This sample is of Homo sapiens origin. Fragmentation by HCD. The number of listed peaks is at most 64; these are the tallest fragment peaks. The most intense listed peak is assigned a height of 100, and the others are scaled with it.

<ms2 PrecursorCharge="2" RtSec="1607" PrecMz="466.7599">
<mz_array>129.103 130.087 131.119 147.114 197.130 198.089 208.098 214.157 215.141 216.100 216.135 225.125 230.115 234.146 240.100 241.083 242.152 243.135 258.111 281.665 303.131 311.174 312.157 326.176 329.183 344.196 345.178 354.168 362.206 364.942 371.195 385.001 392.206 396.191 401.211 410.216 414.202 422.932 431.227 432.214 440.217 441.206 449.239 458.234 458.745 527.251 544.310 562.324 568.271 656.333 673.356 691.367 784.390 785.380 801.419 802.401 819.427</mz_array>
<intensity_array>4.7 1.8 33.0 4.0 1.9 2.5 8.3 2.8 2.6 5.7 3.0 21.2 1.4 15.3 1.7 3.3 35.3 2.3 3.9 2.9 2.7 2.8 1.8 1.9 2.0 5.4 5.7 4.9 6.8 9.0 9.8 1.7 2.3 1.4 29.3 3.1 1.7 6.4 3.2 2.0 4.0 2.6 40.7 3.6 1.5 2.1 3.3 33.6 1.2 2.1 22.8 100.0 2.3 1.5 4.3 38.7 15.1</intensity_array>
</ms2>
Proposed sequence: LQELSQSK
Confidence: 0.99
PTMs: none | Molecular formula: C39H69N11O15 | Bonds covered: 7 of 7 | Neutral mass: 931.505 Da | Residues the ladder does not order: none
Labelled peaks:
y1: 147.114
y2: 234.146
y3: 362.206
y4: 449.239
y4++: 225.125
y5: 562.324
y5++: 281.665
y6: 691.367
y7: 819.427
y7++: 410.216
b2: 242.152
b3: 371.195
y1-H2O: 129.103
y1-NH3: 130.087
y2-H2O: 216.135
y3-H2O: 344.196
y3-NH3: 345.178
y4-H2O: 431.227
y4-NH3: 432.214
y5-H2O: 544.310
y6-H2O: 673.356
y7-H2O: 801.419
y7-NH3: 802.401
y7-H2O++: 401.211
b3-NH3: 354.168
a2: 214.157
int SQ-H2O: 198.089
int EL-CO: 215.141
int SQ: 216.100
int QE-CO: 230.115
int QE-H2O: 240.100
int EL: 243.135
int QE: 258.111
int SQS: 303.131
int LSQ-H2O: 311.174
int LSQ: 329.183